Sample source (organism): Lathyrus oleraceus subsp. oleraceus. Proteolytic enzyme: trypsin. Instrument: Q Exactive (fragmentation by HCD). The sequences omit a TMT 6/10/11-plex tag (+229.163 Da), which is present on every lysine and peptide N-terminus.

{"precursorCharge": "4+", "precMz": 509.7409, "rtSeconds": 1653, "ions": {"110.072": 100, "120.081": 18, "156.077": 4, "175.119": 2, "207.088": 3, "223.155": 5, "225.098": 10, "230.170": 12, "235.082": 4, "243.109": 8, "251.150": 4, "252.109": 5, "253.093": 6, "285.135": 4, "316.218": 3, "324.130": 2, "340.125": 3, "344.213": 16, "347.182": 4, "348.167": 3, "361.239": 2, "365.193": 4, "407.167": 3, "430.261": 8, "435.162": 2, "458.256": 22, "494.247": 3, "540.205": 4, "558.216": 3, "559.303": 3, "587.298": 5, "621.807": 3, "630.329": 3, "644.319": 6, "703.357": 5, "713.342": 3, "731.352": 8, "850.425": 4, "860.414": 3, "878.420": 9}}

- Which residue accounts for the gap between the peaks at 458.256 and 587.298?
  The step is 129.042; glutamate (E) has residue mass 129.043 and matches it.

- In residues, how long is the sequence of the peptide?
  A total of 16 residues.

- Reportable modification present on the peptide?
  Nope.

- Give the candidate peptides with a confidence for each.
  NNEGSFHLNHVEADHS
P(correct): 0.99

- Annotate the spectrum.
  110.072 (imm. H), 120.081 (imm. F), 223.155 (internal-HL-CO), 225.098 (y2-H2O), 230.170 (intact tag), 243.109 (y2), 251.150 (internal-HL), 252.109 (internal-NH), 253.093 (internal-DH), 285.135 (internal-FH), 316.218 (a1), 324.130 (internal-ADH), 340.125 (y3-H2O), 344.213 (b1), 365.193 (internal-HLN), 430.261 (a2), 458.256 (b2), 540.205 (y5-H2O), 558.216 (y5), 559.303 (a3), 587.298 (b3), 621.807 (b9^2), 644.319 (b4), 703.357 (a5), 713.342 (b5-H2O), 731.352 (b5), 850.425 (a6), 860.414 (b6-H2O), 878.420 (b6)

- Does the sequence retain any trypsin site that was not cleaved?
  No, none.

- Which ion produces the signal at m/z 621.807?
  The ion observed at m/z 621.807 is b9^2. It represents the first 9 residues (NNEGSFHLN), charge 2+.

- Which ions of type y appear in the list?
  y2 and y5.

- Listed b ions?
  b1, b2, b3, b4, b5, b6 and b9.